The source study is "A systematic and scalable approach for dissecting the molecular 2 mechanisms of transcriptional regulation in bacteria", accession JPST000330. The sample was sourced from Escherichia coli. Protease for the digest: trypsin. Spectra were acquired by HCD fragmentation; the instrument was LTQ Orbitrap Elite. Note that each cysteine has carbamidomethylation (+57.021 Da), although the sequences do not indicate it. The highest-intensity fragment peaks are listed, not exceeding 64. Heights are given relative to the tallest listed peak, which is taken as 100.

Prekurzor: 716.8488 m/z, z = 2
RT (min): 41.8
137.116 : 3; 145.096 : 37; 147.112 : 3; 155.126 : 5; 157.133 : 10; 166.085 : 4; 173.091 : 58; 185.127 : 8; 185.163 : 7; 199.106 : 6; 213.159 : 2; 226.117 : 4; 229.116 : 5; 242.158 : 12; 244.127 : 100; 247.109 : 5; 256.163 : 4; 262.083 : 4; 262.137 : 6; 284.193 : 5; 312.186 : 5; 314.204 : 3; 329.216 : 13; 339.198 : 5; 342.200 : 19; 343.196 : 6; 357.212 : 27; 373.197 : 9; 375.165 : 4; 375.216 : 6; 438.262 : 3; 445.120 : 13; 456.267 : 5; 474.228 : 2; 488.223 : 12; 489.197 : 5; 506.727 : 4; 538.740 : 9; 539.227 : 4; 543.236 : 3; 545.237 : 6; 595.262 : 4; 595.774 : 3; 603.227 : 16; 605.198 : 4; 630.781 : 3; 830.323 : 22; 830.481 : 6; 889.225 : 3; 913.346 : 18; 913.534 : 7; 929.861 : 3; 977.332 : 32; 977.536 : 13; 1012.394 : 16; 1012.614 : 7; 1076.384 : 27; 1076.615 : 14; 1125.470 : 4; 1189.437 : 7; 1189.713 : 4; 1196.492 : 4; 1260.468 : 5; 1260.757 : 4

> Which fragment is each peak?
y1 = 155.13, y2 = 242.16, y3 = 373.20, y4 = 488.22, y9^2 = 538.74, b2 = 173.09, b3 = 244.13, b4 = 357.21, y1-H2O = 137.12, b3-H2O = 226.12, b4-H2O = 339.20, a2 = 145.10, a4 = 329.22, int AL-CO = 157.13, int AL = 185.13, int LV-CO = 185.16, int LV = 213.16, int ID = 229.12, int VM(ox) = 247.11, int AAL = 256.16, int M(ox)N = 262.08, int ALV = 284.19, int M(ox)NI = 375.17, int LVM(ox)N = 474.23

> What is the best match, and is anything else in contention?
TAALVM(ox)NIDDMSK(+8)
Confidence: 0.99

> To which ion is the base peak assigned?
The ion b3 accounts for m/z 244.127: the first 3 residues (TAA), charge 1+.

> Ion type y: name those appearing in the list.
y1, y2, y3, y4 and y9.

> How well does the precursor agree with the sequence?
The error is +0.1 ppm relative to the theoretical m/z of 716.8487.

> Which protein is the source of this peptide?
UDP-3-O-(3-hydroxymyristoyl)glucosamine N-acyltransferase (lpxD, P65323), residues 316 to 328.